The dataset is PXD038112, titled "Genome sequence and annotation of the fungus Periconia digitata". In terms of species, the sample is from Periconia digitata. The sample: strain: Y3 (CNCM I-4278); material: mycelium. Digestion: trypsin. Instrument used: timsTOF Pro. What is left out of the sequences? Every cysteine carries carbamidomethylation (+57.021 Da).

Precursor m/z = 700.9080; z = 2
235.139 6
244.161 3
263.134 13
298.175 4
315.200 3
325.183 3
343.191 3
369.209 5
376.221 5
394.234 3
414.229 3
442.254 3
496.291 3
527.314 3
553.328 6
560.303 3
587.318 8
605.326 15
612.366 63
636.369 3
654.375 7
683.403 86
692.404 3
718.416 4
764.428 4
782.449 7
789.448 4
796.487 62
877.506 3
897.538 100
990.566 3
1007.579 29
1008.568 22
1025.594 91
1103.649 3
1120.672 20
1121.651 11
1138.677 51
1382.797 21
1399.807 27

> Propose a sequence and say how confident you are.
1) YVIQTIAPSLAPK	almost certain

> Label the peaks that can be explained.
897.538 -> y9, 1025.594 -> y10, 683.403 -> y7, 612.366 -> y6, 796.487 -> y8, 1138.677 -> y11, 1007.579 -> y10-H2O, 1008.568 -> y10-NH3, 1120.672 -> y11-H2O, 605.326 -> b5, 263.134 -> b2, 1121.651 -> y11-NH3, 587.318 -> b5-H2O, 235.139 -> a2, 369.209 -> int(IAPS), 376.221 -> b3, 789.448 -> b7, 718.416 -> b6, 298.175 -> y3-NH3, 692.404 -> precursor-NH3^2, 315.200 -> y3, 244.161 -> y2, 414.229 -> int(QTIA)

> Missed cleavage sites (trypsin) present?
No.

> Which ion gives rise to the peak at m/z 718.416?
Peak at m/z 718.416, assigned b6: the first 6 residues (YVIQTI), charge 1+.